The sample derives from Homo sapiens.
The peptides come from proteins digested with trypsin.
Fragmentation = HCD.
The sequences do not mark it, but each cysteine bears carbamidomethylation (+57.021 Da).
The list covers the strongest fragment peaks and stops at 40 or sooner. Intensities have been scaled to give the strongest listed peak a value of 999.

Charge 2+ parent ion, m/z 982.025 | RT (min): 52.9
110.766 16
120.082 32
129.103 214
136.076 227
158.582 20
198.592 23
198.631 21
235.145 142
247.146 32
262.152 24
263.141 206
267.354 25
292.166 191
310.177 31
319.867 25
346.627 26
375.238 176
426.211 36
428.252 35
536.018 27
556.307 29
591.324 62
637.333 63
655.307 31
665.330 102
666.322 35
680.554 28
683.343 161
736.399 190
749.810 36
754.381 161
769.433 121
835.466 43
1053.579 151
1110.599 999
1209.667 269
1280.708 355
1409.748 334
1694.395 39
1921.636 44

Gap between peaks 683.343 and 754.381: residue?
The spacing of 71.038 matches alanine (A), whose residue mass is 71.037.

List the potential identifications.
VYYKEAVGAFVVFDISR (99%)

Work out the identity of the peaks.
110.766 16 ?
120.082 32 imm(F)
129.103 214 ?
136.076 227 imm(Y)
158.582 20 ?
198.592 23 ?
198.631 21 ?
235.145 142 a2
247.146 32 int. FV
262.152 24 y2
263.141 206 b2
267.354 25 ?
292.166 191 int. YK
310.177 31 ?
319.867 25 ?
346.627 26 ?
375.238 176 y3
426.211 36 ?
428.252 35 int. KEAV
536.018 27 ?
556.307 29 ?
591.324 62 ?
637.333 63 y5
655.307 31 ?
665.330 102 b5-H2O
666.322 35 b5-NH3
680.554 28 ?
683.343 161 b5
736.399 190 y6
749.810 36 ?
754.381 161 b6
769.433 121 y14++
835.466 43 y7
1053.579 151 y9
1110.599 999 y10
1209.667 269 y11
1280.708 355 y12
1409.748 334 y13
1694.395 39 ?
1921.636 44 ?

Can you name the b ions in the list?
b2, b5 and b6.

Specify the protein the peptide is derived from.
Ras-related protein Rab-32 (RAB32, Q13637), residues 94 to 110.